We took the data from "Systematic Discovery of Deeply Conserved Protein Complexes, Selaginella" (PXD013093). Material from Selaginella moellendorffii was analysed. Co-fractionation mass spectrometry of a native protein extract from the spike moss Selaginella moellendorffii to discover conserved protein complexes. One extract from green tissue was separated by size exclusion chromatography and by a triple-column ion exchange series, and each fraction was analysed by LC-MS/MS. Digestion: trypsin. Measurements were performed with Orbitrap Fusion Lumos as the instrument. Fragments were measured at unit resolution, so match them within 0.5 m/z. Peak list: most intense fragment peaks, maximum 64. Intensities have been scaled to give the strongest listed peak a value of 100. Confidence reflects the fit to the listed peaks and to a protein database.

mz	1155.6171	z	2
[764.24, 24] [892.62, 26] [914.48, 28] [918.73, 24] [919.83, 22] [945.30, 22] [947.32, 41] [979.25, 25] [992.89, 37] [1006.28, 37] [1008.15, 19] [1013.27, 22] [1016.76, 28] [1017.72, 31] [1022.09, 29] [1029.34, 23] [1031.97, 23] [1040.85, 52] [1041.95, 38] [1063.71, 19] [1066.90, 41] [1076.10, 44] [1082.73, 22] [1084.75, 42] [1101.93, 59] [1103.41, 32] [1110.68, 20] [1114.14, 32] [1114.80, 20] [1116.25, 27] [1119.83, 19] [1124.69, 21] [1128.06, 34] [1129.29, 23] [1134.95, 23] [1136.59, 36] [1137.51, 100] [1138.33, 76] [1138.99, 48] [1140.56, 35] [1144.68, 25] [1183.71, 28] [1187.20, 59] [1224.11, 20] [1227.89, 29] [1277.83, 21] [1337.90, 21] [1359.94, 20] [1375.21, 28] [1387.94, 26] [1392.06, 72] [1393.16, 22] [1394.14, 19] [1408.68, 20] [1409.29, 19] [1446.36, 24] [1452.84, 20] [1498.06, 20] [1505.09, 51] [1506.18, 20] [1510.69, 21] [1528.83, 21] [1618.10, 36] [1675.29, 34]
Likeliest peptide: SYSQAVGLLFQVVDDILDVTK
Confidence: fairly confident
Calculated mass: 2309.2155 Da; Bonds covered: 7 of 20; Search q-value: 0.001; Order not shown by the fragments: S1-V6, Q11-V12, D14-K21
Labelled peaks:
[764.24, 24][unassigned] [892.62, 26][unassigned] [914.48, 28][unassigned] [918.73, 24][y8] [919.83, 22][unassigned] [945.30, 22][unassigned] [947.32, 41][unassigned] [979.25, 25][unassigned] [992.89, 37][unassigned] [1006.28, 37][unassigned] [1008.15, 19][unassigned] [1013.27, 22][unassigned] [1016.76, 28][unassigned] [1017.72, 31][y9] [1022.09, 29][unassigned] [1029.34, 23][unassigned] [1031.97, 23][unassigned] [1040.85, 52][unassigned] [1041.95, 38][unassigned] [1063.71, 19][unassigned] [1066.90, 41][b10] [1076.10, 44][unassigned] [1082.73, 22][unassigned] [1084.75, 42][unassigned] [1101.93, 59][unassigned] [1103.41, 32][unassigned] [1110.68, 20][unassigned] [1114.14, 32][unassigned] [1114.80, 20][unassigned] [1116.25, 27][unassigned] [1119.83, 19][unassigned] [1124.69, 21][unassigned] [1128.06, 34][unassigned] [1129.29, 23][unassigned] [1134.95, 23][unassigned] [1136.59, 36][unassigned] [1137.51, 100][unassigned] [1138.33, 76][unassigned] [1138.99, 48][unassigned] [1140.56, 35][unassigned] [1144.68, 25][unassigned] [1183.71, 28][unassigned] [1187.20, 59][unassigned] [1224.11, 20][unassigned] [1227.89, 29][y11-NH3] [1277.83, 21][unassigned] [1337.90, 21][unassigned] [1359.94, 20][unassigned] [1375.21, 28][unassigned] [1387.94, 26][unassigned] [1392.06, 72][y12] [1393.16, 22][y12 13C] [1394.14, 19][unassigned] [1408.68, 20][unassigned] [1409.29, 19][unassigned] [1446.36, 24][unassigned] [1452.84, 20][unassigned] [1498.06, 20][unassigned] [1505.09, 51][y13] [1506.18, 20][y13 13C] [1510.69, 21][unassigned] [1528.83, 21][unassigned] [1618.10, 36][y14] [1675.29, 34][y15]